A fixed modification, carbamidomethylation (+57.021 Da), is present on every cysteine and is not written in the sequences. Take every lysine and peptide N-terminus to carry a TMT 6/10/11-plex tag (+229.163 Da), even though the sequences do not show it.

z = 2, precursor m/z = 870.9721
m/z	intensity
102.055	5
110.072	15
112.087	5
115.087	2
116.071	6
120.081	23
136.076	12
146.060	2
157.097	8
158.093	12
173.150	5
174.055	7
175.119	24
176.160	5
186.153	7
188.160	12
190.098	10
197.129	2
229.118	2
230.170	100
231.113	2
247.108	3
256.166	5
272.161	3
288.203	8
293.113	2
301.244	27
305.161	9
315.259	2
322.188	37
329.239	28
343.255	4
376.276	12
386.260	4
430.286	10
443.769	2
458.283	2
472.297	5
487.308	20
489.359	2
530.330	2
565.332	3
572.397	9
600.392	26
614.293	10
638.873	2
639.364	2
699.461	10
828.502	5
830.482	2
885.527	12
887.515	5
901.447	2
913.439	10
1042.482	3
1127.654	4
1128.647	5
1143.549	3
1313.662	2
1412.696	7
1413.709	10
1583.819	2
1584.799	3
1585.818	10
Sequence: VTGLVEGLEYQ(+0.98)FR
ID confidence: high
Also possible: none in contention
Mods: deamidation on Q11
Precursor mass error: -0.0 ppm
Matched intensity: 72%
From protein: Titin (Ttn, A2ASS6)
Taxon: Mus musculus
Observed mass: 1739.930 Da
Order not shown by the fragments: L8-E9, Y10-Q11
Fragment ions: 175.119 is y1, 322.188 is y2, 614.293 is y4, 913.439 is y7, 1042.482 is y8, 1412.696 is y12, 329.239 is b1, 430.286 is b2, 487.308 is b3, 600.392 is b4, 699.461 is b5, 828.502 is b6, 885.527 is b7, 1127.654 is b9, 158.093 is y1-NH3, 305.161 is y2-NH3, 301.244 is a1, 572.397 is a4, 229.118 is VE internal, 272.161 is TGL internal, 293.113 is EY internal, 102.055 is immonium E, 112.087 is immonium R-NH3, 120.081 is immonium F, 136.076 is immonium Y, 230.170 is whole tag, 1128.647 is b9 M+1, 1413.709 is y12 M+1

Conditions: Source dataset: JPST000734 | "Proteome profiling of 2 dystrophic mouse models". The sample comes from Mus musculus. Experimental condition: strain: C57BL/6 background; material: tibialis anterior muscle; health: mixed: healthy and Duchenne muscular dystrophy models; time: 80 weeks of age; multiplexed genotypes: wild type, mdx, mdx52 (3 mice each); fraction: IEF fraction 35. The proteins were cleaved with trypsin. Fragmentation by HCD; spectra measured on Q Exactive.